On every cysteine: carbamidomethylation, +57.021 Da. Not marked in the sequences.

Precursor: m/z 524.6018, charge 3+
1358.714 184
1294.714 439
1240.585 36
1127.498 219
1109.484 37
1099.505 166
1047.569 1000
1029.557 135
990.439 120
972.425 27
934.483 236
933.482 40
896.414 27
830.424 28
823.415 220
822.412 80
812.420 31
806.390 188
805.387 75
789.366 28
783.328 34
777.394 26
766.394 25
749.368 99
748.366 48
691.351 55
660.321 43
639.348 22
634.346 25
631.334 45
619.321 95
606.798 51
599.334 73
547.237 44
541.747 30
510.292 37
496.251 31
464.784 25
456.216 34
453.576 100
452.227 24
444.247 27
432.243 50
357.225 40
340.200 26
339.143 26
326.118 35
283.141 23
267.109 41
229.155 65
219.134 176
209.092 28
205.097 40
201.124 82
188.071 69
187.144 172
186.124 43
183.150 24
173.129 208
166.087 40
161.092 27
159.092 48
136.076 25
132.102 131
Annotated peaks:
132.10 y1 +L
219.13 y2 +S
547.24 b5
660.32 b6 +L
789.37 b7 +E
990.44 b9 +SN
1127.50 b10 +H
1240.59 b11 +I
201.12 y2-18
972.43 b9-18
1109.48 b10-18
1099.51 a10
Call: SEKSDLESNHIISL, probability 99%
Modified residues: none; Elemental formula: C66H110N18O26; Theoretical neutral mass: 1570.7839 Da; Precursor mass error: -0.2 ppm; Matched intensity: 19%; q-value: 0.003; Source protein: cathepsin X (cpz-2, P92005); Taxon: Caenorhabditis elegans; Precursor neutral mass: 1570.784 Da; Order taken from the database: S1-D5, S8-N9

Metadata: The sample originates from Caenorhabditis elegans. Experimental condition: strain: syp-4::ha(ie29); gfp::cosa-1(meIs8); genotype: HA-tagged SYP-4, GFP-tagged COSA-1; material: meiotic nuclei from germline; time: young adult (48 hours after L1); medium: peptone-enriched nematode growth medium with E. coli OP50; treatment: bait: anti-HA antibody (SYP-4::HA); extract: anti-HA immunoprecipitation, in-gel digestion. The proteins had been digested by chymotrypsin.